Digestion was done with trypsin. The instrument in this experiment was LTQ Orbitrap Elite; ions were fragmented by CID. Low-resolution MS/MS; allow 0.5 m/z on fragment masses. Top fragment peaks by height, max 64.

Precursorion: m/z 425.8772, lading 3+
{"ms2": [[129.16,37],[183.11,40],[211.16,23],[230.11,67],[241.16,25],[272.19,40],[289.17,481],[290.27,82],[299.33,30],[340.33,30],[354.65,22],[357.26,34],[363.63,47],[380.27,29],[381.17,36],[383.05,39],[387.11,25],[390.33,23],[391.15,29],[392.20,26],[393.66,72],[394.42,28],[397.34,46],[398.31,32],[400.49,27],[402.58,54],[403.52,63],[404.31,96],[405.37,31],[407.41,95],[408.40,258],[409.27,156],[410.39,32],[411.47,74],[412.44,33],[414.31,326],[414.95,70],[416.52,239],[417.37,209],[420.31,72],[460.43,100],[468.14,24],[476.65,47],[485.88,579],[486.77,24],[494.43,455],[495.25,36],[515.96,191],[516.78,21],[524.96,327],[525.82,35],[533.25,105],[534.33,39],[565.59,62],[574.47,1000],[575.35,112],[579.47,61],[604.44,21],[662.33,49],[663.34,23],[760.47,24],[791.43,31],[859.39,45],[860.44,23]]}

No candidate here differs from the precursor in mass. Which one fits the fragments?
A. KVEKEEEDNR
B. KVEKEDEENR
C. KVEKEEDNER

A fits best.

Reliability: almost certain, 99%
Annotated peaks: 574.47 (y9^2+) | 289.17 (y2) | 494.43 (b8^2+) | 524.96 (y8^2+) | 515.96 (y8-H2O^2+) | 533.25 (y4) | 460.43 (y7^2+) | 404.31 (y3) | 662.33 (y5) | 534.33 (y4 M+1) | 357.26 (b3) | 405.37 (y3 M+1) | 791.43 (y6) | 663.34 (y5 M+1) | 211.16 (b2-NH3)